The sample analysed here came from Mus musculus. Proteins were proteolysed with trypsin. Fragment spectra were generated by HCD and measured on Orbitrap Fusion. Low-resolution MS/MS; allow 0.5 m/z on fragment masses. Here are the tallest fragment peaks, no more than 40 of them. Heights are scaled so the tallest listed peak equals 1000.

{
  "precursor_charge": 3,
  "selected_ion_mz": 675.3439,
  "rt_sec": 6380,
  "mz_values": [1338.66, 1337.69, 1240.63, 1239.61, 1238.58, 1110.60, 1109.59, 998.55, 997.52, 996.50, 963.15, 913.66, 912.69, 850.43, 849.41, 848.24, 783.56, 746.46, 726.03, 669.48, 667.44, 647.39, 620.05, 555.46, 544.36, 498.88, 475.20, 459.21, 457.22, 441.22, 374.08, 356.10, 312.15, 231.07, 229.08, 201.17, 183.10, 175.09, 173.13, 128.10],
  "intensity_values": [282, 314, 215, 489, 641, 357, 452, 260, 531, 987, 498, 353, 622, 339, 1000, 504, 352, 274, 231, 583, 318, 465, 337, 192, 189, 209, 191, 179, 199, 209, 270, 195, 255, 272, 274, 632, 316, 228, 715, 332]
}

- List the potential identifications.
  VTEEDIVELFCVCGALKR 99%

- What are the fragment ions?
  y1 (175.09) | y5 (544.36) | y6 (647.39) | y7 (746.46) | y7 2+ (374.08) | y8 (849.41) | y9 (996.50) | y9 2+ (498.88) | y10 (1109.59) | y10 2+ (555.46) | y11 (1238.58) | y11 2+ (620.05) | y12 (1337.69) | y13 2+ (726.03) | y14 2+ (783.56) | y15 2+ (848.24) | y16 2+ (912.69) | y17 2+ (963.15) | b2 (201.17) | b4 (459.21) | b2-H2O (183.10) | b3-H2O (312.15) | b4-H2O (441.22) | a2 (173.13) | y8 isotope (850.43) | y9 isotope (997.52) | y10 isotope (1110.60) | y11 isotope (1239.61) | y12 isotope (1338.66)